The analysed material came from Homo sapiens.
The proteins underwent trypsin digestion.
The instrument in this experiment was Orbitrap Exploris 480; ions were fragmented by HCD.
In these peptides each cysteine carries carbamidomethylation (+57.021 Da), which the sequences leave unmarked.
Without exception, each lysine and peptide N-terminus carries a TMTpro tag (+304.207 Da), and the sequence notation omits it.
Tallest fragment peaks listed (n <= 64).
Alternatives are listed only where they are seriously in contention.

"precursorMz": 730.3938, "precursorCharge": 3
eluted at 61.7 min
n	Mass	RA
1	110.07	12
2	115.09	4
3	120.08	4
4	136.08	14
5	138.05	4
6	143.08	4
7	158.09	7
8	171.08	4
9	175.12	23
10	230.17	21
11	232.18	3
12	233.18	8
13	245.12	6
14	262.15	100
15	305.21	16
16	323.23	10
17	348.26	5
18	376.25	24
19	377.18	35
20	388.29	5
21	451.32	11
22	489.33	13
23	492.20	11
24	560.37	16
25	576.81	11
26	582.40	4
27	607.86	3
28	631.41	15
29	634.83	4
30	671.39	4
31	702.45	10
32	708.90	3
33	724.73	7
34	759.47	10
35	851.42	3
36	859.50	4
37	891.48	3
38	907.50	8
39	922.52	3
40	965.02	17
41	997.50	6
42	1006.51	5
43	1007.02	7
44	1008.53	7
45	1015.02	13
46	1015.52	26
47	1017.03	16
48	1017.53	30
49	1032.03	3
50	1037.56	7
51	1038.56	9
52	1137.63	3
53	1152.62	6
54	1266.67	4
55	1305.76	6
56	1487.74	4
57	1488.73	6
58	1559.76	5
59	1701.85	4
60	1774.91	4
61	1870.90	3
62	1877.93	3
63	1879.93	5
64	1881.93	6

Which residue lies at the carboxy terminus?
R, that is, arginine.

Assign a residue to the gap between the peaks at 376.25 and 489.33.
The interval measures 113.08 and matches leucine or isoleucine (L/I), residue mass 113.08.

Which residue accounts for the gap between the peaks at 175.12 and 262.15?
Gap 87.03: serine (S), residue mass 87.03.

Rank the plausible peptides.
ALAAAGYDVEKN(deam)N(deam)SR (confident, 99%)

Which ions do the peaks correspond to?
115.09 is int AA-CO, 136.08 is immonium Y, 143.08 is int AA, 158.09 is y1-NH3, 175.12 is y1, 245.12 is y2-NH3, 262.15 is y2, 305.21 is tag ion, 348.26 is a1, 376.25 is b1, 377.18 is y3, 489.33 is b2, 492.20 is y4, 560.37 is b3, 576.81 is y7²⁺, 631.41 is b4, 702.45 is b5, 759.47 is b6, 922.52 is b7, 1037.56 is b8, 1038.56 is b8 isotope, 1152.62 is y7, 1487.74 is y10, 1488.73 is y10 isotope

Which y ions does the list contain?
y1, y2, y3, y4, y7 and y10.

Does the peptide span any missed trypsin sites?
Total missed: 1 (after K11).

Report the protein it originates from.
Histone H1.4 (H1-4, P10412), residues 65 to 79 (not unique: other genes encoding it, 4).